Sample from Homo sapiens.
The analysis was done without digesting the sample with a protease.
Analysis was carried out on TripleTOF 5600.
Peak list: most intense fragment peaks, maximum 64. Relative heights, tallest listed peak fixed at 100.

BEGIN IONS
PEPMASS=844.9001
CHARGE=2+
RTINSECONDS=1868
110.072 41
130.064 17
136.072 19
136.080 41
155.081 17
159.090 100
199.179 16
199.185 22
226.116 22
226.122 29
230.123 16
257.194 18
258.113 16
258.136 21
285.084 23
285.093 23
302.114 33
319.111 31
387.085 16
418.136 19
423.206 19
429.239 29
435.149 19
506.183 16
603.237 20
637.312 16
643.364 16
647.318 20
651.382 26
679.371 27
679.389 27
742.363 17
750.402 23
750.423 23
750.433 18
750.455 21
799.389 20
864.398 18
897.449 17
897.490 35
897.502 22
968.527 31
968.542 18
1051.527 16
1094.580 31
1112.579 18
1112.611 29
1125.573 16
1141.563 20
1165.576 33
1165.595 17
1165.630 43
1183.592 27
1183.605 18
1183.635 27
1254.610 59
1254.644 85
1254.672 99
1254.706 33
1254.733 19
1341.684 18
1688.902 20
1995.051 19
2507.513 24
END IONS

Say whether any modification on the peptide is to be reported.
No, there is none to report.

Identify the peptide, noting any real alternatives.
LLSDLHAFAGSAAWDD
Match probability: 0.99

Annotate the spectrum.
159.090: W immonium
1254.644: b13
110.072: H immonium
897.490: b8
968.527: b9
1094.580: b11-H2O
429.239: b4
679.371: b6
651.382: a6
750.423: b7
435.149: y3
1183.605: b12
1112.579: b11
1165.595: b12-H2O
199.179: a2
506.183: y4